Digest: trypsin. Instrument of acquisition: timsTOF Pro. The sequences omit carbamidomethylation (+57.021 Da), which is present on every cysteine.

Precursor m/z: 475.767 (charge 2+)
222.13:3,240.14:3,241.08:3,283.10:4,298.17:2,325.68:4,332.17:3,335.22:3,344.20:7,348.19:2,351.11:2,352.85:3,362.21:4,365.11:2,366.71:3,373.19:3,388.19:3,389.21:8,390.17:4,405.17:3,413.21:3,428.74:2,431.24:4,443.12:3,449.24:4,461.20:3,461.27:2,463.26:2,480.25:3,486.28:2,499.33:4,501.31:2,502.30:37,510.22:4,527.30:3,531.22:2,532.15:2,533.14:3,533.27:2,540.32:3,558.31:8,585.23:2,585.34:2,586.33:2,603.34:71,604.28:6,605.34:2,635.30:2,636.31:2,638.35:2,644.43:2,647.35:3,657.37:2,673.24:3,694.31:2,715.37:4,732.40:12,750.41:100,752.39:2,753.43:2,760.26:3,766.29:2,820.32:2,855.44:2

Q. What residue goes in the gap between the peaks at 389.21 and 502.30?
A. Observed 113.09, residue mass 113.08, matched to leucine or isoleucine (L/I).

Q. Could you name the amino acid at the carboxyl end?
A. Arginine [R].

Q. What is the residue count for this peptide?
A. It has 8 residues.

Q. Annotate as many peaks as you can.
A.
- 389.21: y3 +VDR
- 502.30: y4 +L
- 603.34: y5 +T
- 750.41: y6 +F
- 348.19: b3 +SLF
- 449.24: b4 +T
- 585.34: y5-H2O
- 586.33: y5-NH3
- 732.40: y6-H2O
- 366.71: y6-H2O²⁺
- 431.24: b4-H2O
- 344.20: int LFT-H2O
- 362.21: int LFT

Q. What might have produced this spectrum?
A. SLFTLVDR, strong, 95%

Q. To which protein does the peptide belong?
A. tRNA-dihydrouridine(20/20a) synthase (dusA, A0A0H3C7X0), residues 151 to 158.

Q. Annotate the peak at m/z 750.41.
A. The peak at m/z 750.41 is y6: the last 6 residues (FTLVDR), charge 1+.

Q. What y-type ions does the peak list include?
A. y3, y4, y5 and y6.

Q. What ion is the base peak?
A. The annotation at m/z 750.41 is y6, which stands for the last 6 residues (FTLVDR), charge 1+.